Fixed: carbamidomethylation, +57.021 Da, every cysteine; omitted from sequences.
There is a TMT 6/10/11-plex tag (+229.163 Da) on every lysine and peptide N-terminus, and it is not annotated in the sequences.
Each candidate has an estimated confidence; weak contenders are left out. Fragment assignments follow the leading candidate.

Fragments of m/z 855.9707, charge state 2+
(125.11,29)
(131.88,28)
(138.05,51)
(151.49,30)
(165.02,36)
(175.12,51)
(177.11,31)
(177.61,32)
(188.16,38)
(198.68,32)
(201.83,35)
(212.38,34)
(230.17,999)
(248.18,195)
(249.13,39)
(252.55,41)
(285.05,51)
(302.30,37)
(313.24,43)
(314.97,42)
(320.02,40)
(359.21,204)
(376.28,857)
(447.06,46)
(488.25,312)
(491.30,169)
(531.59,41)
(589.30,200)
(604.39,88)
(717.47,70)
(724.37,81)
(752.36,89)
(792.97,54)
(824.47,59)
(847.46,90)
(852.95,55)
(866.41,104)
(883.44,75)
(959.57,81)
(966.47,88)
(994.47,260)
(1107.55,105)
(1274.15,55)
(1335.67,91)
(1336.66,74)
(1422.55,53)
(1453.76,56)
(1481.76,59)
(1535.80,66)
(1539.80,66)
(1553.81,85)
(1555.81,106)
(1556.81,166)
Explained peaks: 230.17 -> intact tag, 359.21 -> b1, 376.28 -> y1, 488.25 -> b2, 491.30 -> y2, 589.30 -> b3, 604.39 -> y3, 717.47 -> y4, 724.37 -> a4, 752.36 -> b4, 847.46 -> precursor-NH3(2+), 866.41 -> b5, 959.57 -> y6, 966.47 -> a6, 994.47 -> b6, 1107.55 -> b7, 1335.67 -> b9
Candidate sequences:
1. EETYNQLLDK, 99%
Mods: only the fixed ones
Intensity explained: 66%
From protein: Microtubule-actin cross-linking factor 1, isoforms 6/7 (MACF1, O94854)
Position in protein: 2513-2522
Measured neutral mass: 1709.927 Da

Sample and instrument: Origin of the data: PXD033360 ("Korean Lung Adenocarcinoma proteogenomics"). Sample source (organism): Homo sapiens. Digestion: trypsin. Instrument and fragmentation method: Q Exactive, HCD.